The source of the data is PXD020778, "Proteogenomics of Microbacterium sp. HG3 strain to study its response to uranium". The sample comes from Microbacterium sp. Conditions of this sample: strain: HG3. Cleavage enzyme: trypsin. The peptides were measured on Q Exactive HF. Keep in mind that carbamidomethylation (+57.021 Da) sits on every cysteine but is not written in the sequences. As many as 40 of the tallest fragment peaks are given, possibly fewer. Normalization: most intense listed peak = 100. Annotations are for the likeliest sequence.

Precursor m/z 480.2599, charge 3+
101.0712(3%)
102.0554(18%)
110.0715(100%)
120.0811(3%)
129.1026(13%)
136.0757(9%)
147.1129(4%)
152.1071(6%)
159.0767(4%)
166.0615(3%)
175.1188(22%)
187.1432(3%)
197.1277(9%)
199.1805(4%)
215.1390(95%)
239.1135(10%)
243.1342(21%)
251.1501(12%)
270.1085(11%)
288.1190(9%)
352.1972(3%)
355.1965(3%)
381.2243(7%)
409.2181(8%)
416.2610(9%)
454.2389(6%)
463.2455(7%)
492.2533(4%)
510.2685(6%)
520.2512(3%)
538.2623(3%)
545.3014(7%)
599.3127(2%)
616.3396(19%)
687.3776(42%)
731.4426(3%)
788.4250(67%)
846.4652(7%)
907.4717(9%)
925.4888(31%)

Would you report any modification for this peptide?
No, none to report.

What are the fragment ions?
y1 (175.1188); y3 (416.2610); y4 (545.3014); y5 (616.3396); y6 (687.3776); y7 (788.4250); y8 (925.4888); y8^2 (463.2455); b2 (243.1342); y5-NH3 (599.3127); y8-H2O (907.4717); y8-H2O^2 (454.2389); a2 (215.1390); GT internal (159.0767); HT internal (239.1135); IH internal (251.1501); EGT-H2O internal (270.1085); EGT internal (288.1190); TIH internal (352.1972); GTIH internal (409.2181); Q immonium (101.0712); E immonium (102.0554); H immonium (110.0715)

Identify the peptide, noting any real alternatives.
LEGTIHTAAEQIR
Est. probability: 99%

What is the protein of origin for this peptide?
NAD(P)-dependent oxidoreductase (NMQ05_16205, A0ACD4B5H1, Microbacterium maritypicum), residues 45 to 57 (other genes whose proteins hold it: 1).

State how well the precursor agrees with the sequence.
Since the calculated m/z is 480.2598, the error works out to +0.2 ppm.

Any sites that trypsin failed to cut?
The peptide contains none.